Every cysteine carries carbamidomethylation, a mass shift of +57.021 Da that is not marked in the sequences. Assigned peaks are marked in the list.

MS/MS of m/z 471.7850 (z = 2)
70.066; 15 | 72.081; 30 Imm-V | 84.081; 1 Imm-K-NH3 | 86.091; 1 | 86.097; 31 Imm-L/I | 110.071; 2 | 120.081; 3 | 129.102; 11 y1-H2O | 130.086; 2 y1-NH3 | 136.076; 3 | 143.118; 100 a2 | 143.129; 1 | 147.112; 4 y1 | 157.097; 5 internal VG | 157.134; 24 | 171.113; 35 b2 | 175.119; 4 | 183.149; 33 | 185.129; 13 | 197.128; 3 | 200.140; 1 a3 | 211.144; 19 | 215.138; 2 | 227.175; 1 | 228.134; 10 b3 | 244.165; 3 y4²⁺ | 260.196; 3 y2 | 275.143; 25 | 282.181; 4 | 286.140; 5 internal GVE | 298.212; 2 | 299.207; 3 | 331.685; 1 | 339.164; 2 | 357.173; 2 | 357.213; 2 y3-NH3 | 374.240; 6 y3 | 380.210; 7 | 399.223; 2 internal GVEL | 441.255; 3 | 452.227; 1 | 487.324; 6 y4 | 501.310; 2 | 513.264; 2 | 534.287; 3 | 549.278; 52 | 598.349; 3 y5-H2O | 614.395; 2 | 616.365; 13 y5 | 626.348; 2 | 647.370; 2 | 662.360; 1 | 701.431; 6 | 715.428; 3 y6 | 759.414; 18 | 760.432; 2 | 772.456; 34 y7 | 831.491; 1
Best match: AVGVELNLK
Match confidence: confident, 99%
Formula: C42H75N11O13 | Theoretical neutral mass: 941.5546 Da | Precursor error: +0.9 ppm | Share of listed intensity explained: 54% | Backbone bonds with an ion: 7 of 8 | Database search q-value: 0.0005 | Measured neutral mass: 941.555 Da | Order not shown by the fragments: A1-V2

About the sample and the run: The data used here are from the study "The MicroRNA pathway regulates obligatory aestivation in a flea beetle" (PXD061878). The sample was sourced from Psylliodes chrysocephalus. The digestion used trypsin. Which instrument and fragmentation? Q Exactive and HCD.